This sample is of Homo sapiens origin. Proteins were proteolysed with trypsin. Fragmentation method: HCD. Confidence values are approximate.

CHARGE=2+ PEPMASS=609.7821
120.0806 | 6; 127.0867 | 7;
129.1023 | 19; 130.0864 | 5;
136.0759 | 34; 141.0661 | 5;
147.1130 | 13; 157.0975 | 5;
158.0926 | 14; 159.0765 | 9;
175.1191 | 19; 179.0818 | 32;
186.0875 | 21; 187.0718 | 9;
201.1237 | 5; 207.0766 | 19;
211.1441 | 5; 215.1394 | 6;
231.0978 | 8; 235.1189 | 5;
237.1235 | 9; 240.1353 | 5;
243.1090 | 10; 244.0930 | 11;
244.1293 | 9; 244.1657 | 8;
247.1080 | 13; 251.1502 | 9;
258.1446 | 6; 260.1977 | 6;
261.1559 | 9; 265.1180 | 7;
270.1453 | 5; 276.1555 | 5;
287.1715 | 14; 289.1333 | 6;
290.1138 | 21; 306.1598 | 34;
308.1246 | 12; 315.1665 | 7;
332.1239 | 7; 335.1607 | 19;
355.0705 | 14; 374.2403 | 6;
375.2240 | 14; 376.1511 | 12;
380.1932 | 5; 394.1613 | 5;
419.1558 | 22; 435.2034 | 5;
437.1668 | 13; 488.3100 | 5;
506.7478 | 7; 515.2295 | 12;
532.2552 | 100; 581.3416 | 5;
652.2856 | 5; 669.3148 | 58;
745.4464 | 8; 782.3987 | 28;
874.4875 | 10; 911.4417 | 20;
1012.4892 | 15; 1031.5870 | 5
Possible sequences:
#1 (carb)-YTEIHPEMR - very high, 99%
Modified residues: carbamylation on the N-terminus; Share of listed intensity explained: 61%; Backbone bonds with an ion: 8 of 8; Source protein: ADP-ribosyl cyclase/cyclic ADP-ribose hydrolase 1 (CD38, P28907); Position in protein: 70-78; Measured neutral mass: 1217.550 Da; Residues whose order the peaks leave open: none
Explained peaks:
120.0806 | 6 ?; 127.0867 | 7 ?;
129.1023 | 19 ?; 130.0864 | 5 ?;
136.0759 | 34 imm. Y; 141.0661 | 5 ?;
147.1130 | 13 ?; 157.0975 | 5 ?;
158.0926 | 14 y1-NH3; 159.0765 | 9 ?;
175.1191 | 19 y1; 179.0818 | 32 a1;
186.0875 | 21 ?; 187.0718 | 9 ?;
201.1237 | 5 ?; 207.0766 | 19 b1;
211.1441 | 5 ?; 215.1394 | 6 ?;
231.0978 | 8 TE internal; 235.1189 | 5 HP internal;
237.1235 | 9 ?; 240.1353 | 5 ?;
243.1090 | 10 ?; 244.0930 | 11 ?;
244.1293 | 9 ?; 244.1657 | 8 ?;
247.1080 | 13 ?; 251.1502 | 9 IH internal;
258.1446 | 6 ?; 260.1977 | 6 ?;
261.1559 | 9 ?; 265.1180 | 7 ?;
270.1453 | 5 ?; 276.1555 | 5 ?;
287.1715 | 14 ?; 289.1333 | 6 y2-NH3;
290.1138 | 21 b2-H2O; 306.1598 | 34 y2;
308.1246 | 12 b2; 315.1665 | 7 ?;
332.1239 | 7 ?; 335.1607 | 19 y5²⁺;
355.0705 | 14 ?; 374.2403 | 6 ?;
375.2240 | 14 ?; 376.1511 | 12 ?;
380.1932 | 5 EIH internal; 394.1613 | 5 ?;
419.1558 | 22 b3-H2O; 435.2034 | 5 y3;
437.1668 | 13 b3; 488.3100 | 5 ?;
506.7478 | 7 y8²⁺; 515.2295 | 12 y4-NH3;
532.2552 | 100 y4; 581.3416 | 5 ?;
652.2856 | 5 y5-NH3; 669.3148 | 58 y5;
745.4464 | 8 ?; 782.3987 | 28 y6;
874.4875 | 10 ?; 911.4417 | 20 y7;
1012.4892 | 15 y8; 1031.5870 | 5 ?